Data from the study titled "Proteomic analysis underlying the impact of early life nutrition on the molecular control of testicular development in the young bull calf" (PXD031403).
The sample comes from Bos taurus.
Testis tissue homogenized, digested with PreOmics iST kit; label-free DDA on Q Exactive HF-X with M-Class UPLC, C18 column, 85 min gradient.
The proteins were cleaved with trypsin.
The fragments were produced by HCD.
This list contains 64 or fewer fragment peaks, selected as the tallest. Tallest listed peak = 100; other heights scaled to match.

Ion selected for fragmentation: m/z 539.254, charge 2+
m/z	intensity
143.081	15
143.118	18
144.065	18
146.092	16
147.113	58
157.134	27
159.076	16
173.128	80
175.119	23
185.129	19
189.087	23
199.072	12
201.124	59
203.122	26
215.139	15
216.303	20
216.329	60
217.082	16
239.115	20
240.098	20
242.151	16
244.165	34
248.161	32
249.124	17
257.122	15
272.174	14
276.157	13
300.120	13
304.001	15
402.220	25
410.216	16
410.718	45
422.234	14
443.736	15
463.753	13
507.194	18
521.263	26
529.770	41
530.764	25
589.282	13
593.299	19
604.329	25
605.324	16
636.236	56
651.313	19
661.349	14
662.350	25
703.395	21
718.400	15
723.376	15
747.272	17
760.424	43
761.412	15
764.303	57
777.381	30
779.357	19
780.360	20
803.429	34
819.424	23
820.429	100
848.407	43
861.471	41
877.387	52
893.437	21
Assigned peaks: 175.119 y1 | 507.194 y4 | 636.236 y5 | 764.303 y6 | 877.387 y7 | 201.124 b2 | 747.272 y6-NH3 | 173.128 a2
Best match: SLLQEC(+57.02)GDR (99%)
Calculated mass: 1076.4921 Da
Intensity explained: 21%
Backbone bonds with an ion: 5 of 8
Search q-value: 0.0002
Likely co-fragmented peptide: DTTGVENLTK/2 at m/z 539.27, with 147.113 y1 | 217.082 b2 | 248.161 y2 | 604.329 y5 | 703.395 y6 | 760.424 y7 | 861.471 y8